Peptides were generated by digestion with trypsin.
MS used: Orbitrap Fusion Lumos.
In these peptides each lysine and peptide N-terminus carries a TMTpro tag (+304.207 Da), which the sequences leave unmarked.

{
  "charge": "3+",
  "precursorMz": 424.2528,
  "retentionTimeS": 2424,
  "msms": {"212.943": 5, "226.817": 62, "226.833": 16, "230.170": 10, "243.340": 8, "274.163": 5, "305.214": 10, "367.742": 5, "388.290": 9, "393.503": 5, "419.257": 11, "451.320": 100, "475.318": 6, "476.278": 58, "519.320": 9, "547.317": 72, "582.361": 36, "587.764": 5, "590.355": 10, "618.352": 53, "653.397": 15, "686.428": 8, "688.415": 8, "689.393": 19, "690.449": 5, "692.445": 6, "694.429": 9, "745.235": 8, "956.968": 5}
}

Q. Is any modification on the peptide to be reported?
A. None to report.

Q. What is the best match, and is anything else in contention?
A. NGAAAMK [near certain]

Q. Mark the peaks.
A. tag ion at 305.214, b1+ at 419.257, y1+ at 451.320, b2+ at 476.278, a3+ at 519.320, b3+ at 547.317, y2+ at 582.361, a4+ at 590.355, b4+ at 618.352, y3+ at 653.397, b5+ at 689.393

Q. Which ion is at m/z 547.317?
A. m/z 547.317 is identified as b3+, representing the first 3 residues (NGA), charge 1+.

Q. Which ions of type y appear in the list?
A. y1, y2 and y3.

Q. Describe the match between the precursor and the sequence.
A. The theoretical value, m/z 424.2526, yields a relative error of +0.4 ppm.

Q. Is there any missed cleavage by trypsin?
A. No, none.